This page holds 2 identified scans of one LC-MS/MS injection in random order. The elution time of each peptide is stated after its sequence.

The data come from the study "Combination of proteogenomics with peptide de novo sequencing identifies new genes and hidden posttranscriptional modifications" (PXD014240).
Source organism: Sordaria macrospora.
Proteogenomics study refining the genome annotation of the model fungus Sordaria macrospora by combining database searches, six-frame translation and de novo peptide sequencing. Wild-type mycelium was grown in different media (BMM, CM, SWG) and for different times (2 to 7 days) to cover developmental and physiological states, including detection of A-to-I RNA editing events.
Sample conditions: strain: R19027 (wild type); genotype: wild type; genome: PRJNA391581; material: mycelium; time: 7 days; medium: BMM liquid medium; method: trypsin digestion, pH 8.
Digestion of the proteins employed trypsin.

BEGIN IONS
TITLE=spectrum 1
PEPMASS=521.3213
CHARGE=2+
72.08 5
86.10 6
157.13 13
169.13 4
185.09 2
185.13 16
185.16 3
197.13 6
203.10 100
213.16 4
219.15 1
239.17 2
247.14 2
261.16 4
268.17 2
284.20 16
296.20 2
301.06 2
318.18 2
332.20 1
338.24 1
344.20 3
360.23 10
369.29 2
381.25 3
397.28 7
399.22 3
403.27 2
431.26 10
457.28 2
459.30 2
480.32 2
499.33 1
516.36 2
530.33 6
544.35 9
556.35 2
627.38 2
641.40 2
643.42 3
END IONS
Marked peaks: 72.08: imm V, 86.10: imm L/I, 157.13: a2, 169.13: internal-VP-CO, 185.09: y2-H2O, 185.13: b2, 185.16: internal-IV-CO, 197.13: internal-VP, 203.10: y2, 213.16: internal-IV, 219.15: internal-FV-CO, 247.14: internal-FV, 261.16: internal-IF, 284.20: b3, 296.20: internal-VPV, 344.20: internal-FVP, 360.23: internal-VIF, 369.29: a4, 397.28: b4, 399.22: y4, 459.30: internal-VIFV, 544.35: b5, 643.42: b6
Candidate: AIVIFVPVPS, very high
Recorded at 99.1 min

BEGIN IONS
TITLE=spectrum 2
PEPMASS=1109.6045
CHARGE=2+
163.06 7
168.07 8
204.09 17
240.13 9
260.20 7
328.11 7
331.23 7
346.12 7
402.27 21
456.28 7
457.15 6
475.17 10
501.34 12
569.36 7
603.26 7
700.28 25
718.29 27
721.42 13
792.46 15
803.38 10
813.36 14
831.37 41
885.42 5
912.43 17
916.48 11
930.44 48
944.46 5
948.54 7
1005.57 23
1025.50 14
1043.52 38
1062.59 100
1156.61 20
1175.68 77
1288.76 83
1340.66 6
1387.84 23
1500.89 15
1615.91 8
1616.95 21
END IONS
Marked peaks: 260.20: y2, 328.11: b3-H2O, 331.23: y3, 346.12: b3, 402.27: y4, 456.28: internal-KDLV, 457.15: b4-H2O, 475.17: b4, 501.34: y5, 603.26: b5, 700.28: b6-H2O, 718.29: b6, 721.42: y7, 792.46: y8, 813.36: b7-H2O, 831.37: b7, 912.43: b8-H2O, 930.44: b8, 948.54: y10, 1005.57: y11, 1025.50: b9-H2O, 1043.52: b9, 1062.59: y12, 1156.61: b10, 1175.68: y13, 1288.76: y14, 1387.84: y15
Candidate: ESEEKDLVIIGGGVAGYVAAIK, very high
Recorded at 76.1 min